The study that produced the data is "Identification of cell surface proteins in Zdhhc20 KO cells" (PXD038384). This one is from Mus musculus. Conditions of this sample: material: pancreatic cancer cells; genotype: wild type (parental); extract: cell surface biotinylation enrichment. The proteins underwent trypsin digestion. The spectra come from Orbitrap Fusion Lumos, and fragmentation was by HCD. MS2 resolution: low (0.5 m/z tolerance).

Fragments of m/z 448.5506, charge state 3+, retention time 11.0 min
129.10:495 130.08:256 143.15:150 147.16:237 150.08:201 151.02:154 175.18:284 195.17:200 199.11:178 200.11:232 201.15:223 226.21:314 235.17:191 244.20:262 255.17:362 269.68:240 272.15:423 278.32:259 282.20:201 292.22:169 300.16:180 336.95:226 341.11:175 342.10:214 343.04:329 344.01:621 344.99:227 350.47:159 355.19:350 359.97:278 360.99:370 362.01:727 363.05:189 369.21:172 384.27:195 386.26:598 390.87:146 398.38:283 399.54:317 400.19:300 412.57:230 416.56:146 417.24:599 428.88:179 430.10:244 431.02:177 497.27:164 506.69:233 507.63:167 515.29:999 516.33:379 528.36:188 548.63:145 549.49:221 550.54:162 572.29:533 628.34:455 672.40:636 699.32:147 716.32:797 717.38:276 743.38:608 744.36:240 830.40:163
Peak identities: 175.18 (y1), 272.15 (y2), 386.26 (y3), 515.29 (y4), 628.34 (y5), 743.38 (y6), 830.40 (y7), 417.24 (b4), 716.32 (b7), 369.21 (y3-NH3), 400.19 (b4-NH3), 497.27 (b5-NH3 or y4-H2O), 516.33 (y4 M+1), 717.38 (b7 M+1), 744.36 (y6 M+1)
ID: KGCQPSDIENPR
Confidence in the match: near certain
Modifications: none
Formula: C54H90N18O20S
Theoretical neutral mass: 1342.6299 Da
Precursor mass error: +0.0 ppm
Intensity explained: 34%
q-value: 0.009
Species: Mus musculus
Residues the ladder does not order: K1-Q4